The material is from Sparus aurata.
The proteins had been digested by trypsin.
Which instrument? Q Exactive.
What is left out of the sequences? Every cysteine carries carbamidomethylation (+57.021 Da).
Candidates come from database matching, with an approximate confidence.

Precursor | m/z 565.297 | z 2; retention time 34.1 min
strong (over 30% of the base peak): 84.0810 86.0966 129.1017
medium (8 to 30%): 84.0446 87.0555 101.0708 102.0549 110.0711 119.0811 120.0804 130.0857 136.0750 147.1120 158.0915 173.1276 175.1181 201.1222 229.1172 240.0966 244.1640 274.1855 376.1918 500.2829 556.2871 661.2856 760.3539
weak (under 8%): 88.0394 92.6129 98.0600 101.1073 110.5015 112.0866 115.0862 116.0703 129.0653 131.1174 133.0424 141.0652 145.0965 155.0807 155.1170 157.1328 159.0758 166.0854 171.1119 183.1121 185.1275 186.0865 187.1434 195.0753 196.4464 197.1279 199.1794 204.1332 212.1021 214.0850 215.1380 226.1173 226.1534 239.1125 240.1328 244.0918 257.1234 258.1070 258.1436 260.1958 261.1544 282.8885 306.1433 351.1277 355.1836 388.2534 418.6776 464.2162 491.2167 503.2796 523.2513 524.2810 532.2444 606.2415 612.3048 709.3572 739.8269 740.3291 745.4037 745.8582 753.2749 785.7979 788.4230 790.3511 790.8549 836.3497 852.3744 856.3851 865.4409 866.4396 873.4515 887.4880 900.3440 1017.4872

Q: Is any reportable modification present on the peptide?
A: No, nothing to report.

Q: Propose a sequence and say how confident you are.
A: QQQELDGALK
Chance of being right: 99%

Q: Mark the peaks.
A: immonium L/I (86.0966), y1-H2O (129.1017), immonium K-NH3 (84.0810), y1 (147.1120), immonium E-H2O (84.0446), a1 (101.0708), y1-NH3 (130.0857), immonium E (102.0549), precursor-H2O²⁺ (556.2871), b2-NH3 (240.0966), y2 (260.1958), y5 (503.2796), y4 (388.2534), immonium D (88.0394), b2-H2O (239.1125), immonium K (101.1073), y7 (745.4037), b2 (257.1234), b8-H2O (852.3744), int(DGA) (244.0918)

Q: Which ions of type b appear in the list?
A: b2.

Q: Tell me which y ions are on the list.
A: y1, y2, y4, y5 and y7.

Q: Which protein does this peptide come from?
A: non-specific serine/threonine protein kinase (SLK, A0A671WEK7), residues 934 to 943.

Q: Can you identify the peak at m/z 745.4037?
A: The ion observed at m/z 745.4037 is y7. It represents the last 7 residues (ELDGALK), charge 1+.